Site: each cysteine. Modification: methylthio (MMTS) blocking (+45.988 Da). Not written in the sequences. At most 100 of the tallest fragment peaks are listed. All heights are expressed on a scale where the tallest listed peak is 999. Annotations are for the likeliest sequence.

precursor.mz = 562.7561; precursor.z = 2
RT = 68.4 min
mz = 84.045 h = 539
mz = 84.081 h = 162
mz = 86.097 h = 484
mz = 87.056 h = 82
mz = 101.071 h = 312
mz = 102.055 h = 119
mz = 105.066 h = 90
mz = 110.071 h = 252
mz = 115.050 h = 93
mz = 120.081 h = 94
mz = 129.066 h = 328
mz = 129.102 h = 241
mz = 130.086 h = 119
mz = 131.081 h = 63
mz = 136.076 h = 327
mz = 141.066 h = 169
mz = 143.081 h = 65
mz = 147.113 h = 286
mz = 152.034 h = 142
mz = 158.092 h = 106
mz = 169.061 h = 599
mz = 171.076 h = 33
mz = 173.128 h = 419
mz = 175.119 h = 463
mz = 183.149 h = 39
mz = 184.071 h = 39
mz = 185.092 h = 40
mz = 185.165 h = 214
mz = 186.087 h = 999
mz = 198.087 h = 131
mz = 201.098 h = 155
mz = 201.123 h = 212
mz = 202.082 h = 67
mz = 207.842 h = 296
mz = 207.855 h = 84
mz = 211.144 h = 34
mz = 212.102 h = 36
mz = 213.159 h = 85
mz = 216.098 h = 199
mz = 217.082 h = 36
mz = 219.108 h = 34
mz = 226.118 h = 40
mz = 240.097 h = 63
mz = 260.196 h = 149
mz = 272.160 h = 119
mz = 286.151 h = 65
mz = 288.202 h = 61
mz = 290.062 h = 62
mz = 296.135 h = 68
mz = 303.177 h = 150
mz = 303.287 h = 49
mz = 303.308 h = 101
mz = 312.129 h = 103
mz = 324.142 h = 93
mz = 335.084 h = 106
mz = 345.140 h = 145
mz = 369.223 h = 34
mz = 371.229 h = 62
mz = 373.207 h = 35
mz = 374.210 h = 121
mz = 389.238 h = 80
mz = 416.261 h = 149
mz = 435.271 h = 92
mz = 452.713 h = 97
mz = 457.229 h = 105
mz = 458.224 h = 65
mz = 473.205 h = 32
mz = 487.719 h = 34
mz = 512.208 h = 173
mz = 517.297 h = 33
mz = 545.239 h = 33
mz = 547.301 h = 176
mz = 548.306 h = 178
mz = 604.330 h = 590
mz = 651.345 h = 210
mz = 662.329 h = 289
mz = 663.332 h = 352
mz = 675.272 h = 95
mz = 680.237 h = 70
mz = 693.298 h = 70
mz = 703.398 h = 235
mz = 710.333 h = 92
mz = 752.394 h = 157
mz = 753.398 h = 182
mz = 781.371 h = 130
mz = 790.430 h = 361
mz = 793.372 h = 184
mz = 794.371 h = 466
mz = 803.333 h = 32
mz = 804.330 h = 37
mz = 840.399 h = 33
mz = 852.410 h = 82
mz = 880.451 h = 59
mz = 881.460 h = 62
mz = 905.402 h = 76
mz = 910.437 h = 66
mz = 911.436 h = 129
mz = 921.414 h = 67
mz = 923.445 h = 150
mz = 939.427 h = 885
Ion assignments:
mz,ion
147.113,y1 +K
260.196,y2 +L
389.238,y3 +E
517.297,y4 +Q
604.330,y5 +S
703.398,y6 +V
790.430,y7 +S
939.427,y8 +C
186.087,b2 +GQ
335.084,b3 +C
129.102,y1-H2O
130.086,y1-NH3
371.229,y3-H2O
921.414,y8-H2O
169.061,b2-NH3
158.092,a2
345.140,SQE internal
458.224,SQEL internal
84.045,Imm-E-H2O
84.081,Imm-K-NH3
86.097,Imm-L/I
101.071,Imm-Q
102.055,Imm-E
Suggested sequence: GQCSVSQELK, probability 99%
Modifications: only the fixed ones
Calculated mass: 1123.5002 Da
Share of listed intensity explained: 41%
Cleavages seen: 8 of 9
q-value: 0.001
Protein's organism: Mus musculus
Precursor neutral mass: 1123.498 Da
Order taken from the database: G1-Q2
Probably mixed in: GGSQMDMLQR (2+, m/z 561.75): b2 115.050, y1 175.119, b3 202.082, y2 303.177, y3 416.261, y4 547.301, y5 662.329, y6 793.372

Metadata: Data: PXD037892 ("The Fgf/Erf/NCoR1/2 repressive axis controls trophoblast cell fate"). The sample analysed here came from Mus musculus. The sample: strain: TSGFP trophoblast stem cell line; material: trophoblast stem cells; genotype: Tbl1x-3xFlag overexpression; treatment: PD0325901; dose: 3 µM; extract: anti-FLAG co-immunoprecipitation of nuclear extract, on-bead digest; method: Q Exactive HF. Proteins were subjected to digestion with trypsin. Fragmented using HCD.